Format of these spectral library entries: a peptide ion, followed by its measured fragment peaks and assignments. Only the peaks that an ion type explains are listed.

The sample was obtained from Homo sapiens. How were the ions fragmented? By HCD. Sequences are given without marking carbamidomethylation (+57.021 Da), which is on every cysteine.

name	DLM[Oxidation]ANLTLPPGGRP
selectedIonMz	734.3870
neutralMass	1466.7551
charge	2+
m/e	relative abundance (%)	assignment
201.124	8	a2
219.081	4	int. M[Oxidation]A
229.118	5	b2
312.157	3	b3-CH4SO
333.125	3	int. M[Oxidation]AN
376.153	19	b3
446.207	3	int. LM[Oxidation]AN
447.186	5	b4
465.259	6	int. PPGGR
483.269	9	y5
544.209	3	b5-NH3
561.233	4	b5
563.298	5	y6-NH3
580.322	100	y6
610.322	4	b6-CH4SO
674.320	7	b6
693.408	15	y7
757.358	4	b7-H2O
794.455	27	y8
870.441	4	b8-H2O
888.452	3	b8
907.544	9	y9
1021.581	9	y10
1092.621	11	y11
Confidence: 99%